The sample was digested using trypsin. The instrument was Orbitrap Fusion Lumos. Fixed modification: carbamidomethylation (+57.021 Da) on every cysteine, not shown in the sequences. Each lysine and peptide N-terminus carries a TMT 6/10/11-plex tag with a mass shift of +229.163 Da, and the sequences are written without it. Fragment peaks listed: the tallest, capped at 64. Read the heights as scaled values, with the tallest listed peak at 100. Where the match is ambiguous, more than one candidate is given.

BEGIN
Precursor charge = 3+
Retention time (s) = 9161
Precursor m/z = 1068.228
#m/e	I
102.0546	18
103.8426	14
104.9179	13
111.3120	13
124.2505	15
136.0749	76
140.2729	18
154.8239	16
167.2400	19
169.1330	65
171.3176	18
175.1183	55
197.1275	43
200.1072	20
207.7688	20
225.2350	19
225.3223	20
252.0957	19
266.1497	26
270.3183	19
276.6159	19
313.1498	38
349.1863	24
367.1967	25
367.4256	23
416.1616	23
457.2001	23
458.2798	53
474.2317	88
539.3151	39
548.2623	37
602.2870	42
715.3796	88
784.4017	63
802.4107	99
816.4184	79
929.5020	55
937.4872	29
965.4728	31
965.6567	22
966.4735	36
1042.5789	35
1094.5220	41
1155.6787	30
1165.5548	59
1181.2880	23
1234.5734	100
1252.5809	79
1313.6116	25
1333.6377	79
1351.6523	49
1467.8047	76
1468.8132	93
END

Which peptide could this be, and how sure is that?
LDQESYEASVPVSTPAGSLLLTIQPSDR
Posterior probability: 99%

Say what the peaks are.
1234.5734: b9-H2O
802.4107: b5
1468.8132: y14+i
474.2317: y4
715.3796: b4
816.4184: y7
1333.6377: b10-H2O
1252.5809: b9
136.0749: Y immonium
1467.8047: y14
169.1330: VP-CO internal
784.4017: b5-H2O
1165.5548: b8
175.1183: y1
929.5020: y8
458.2798: b2
1351.6523: b10
197.1275: VP internal
602.2870: y5
1094.5220: b7
539.3151: PAGSLL internal
313.1498: QPS internal
966.4735: b6+i
1042.5789: y9
965.4728: b6
1155.6787: y10
349.1863: y6-H2O²⁺
457.2001: y4-NH3
102.0546: E immonium

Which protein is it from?
Cadherin domain-containing protein (CDH16, A0ABI7W4K3), residues 564 to 591.

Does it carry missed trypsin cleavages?
Zero.